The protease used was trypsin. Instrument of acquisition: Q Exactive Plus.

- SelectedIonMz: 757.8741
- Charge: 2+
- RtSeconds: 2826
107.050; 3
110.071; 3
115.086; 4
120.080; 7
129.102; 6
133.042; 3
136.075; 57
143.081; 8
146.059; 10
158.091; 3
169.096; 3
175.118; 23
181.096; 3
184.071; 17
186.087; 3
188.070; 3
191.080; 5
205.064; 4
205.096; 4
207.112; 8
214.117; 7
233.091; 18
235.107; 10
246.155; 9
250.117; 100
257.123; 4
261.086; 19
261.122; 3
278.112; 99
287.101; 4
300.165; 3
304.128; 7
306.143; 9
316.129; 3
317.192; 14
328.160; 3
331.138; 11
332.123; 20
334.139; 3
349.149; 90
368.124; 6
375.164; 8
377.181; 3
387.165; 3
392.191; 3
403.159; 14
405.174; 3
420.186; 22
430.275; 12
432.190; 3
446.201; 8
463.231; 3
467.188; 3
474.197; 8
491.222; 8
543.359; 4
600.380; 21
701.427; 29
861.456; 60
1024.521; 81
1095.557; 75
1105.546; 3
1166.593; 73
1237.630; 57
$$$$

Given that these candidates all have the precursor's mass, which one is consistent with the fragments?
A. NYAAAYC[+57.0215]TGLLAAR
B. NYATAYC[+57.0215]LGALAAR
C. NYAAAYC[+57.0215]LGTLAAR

Answer: A
Matching b and y ions: 16 for A, 8 for B and 14 for C.

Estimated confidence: almost certain
Marked peaks:
internal AA-CO 115.086
Imm-C(cam) 133.042
Imm-Y 136.075
internal AA 143.081
y1-NH3 158.091
y1 175.118
internal YA-CO 207.112
internal AAA 214.117
internal YA 235.107
y2 246.155
a2 250.117
b2-NH3 261.086
b2 278.112
y3-NH3 300.165
internal YAA 306.143
y3 317.192
b3-H2O 331.138
b3-NH3 332.123
b3 349.149
internal YAAA 377.181
a4 392.191
b4-NH3 403.159
b4 420.186
y4 430.275
internal C[+57.0215]TGL 432.190
a5 463.231
b5-NH3 474.197
b5 491.222
y5 543.359
y6 600.380
y7 701.427
y8 861.456
y9 1024.521
y10 1095.557
y11 1166.593
y12 1237.630